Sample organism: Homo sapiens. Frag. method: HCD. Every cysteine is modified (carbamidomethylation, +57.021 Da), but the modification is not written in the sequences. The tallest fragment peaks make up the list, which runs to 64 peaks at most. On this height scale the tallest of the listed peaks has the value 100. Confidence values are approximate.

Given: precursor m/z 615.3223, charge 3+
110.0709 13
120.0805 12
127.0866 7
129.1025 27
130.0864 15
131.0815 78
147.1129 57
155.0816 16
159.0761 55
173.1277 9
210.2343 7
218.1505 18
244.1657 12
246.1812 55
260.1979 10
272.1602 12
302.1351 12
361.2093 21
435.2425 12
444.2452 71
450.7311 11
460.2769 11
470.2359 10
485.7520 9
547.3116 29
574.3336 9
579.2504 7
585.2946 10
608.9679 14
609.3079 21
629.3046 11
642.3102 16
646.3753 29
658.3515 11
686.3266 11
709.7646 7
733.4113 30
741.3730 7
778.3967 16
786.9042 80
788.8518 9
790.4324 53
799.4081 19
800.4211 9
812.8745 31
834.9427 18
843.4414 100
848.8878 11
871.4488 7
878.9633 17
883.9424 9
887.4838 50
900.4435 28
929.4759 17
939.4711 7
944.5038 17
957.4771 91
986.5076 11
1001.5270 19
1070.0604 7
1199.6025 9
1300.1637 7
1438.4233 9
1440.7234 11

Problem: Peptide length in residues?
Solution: 19 amino acid residues.

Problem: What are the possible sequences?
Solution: SALTREGQGGPGSVSVDVK (near certain, 99%)

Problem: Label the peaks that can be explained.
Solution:
- 127.09: GP-CO internal
- 129.10: y1-H2O
- 130.09: y1-NH3
- 131.08: a2
- 147.11: y1
- 155.08: GP internal
- 159.08: b2
- 244.17: a3
- 246.18: y2
- 272.16: b3
- 302.14: SVD internal
- 361.21: y3
- 435.24: y9-H2O 2+
- 444.25: y9 2+
- 450.73: b9 2+
- 460.28: y4
- 470.24: b10-H2O 2+
- 547.31: y5
- 585.29: y13-NH3 2+
- 646.38: y6
- 658.35: b6
- 733.41: y7
- 778.40: y16-NH3 2+
- 786.90: y16 2+
- 790.43: y8
- 843.44: b8
- 878.96: y18 2+
- 887.48: y9
- 929.48: a10
- 939.47: b10-H2O
- 944.50: y10
- 957.48: b10
- 1001.53: y11

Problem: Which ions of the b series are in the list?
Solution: b2, b3, b6, b8, b9 and b10.

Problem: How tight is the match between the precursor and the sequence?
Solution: The error is +0.8 ppm, given a calculated m/z of 615.3218.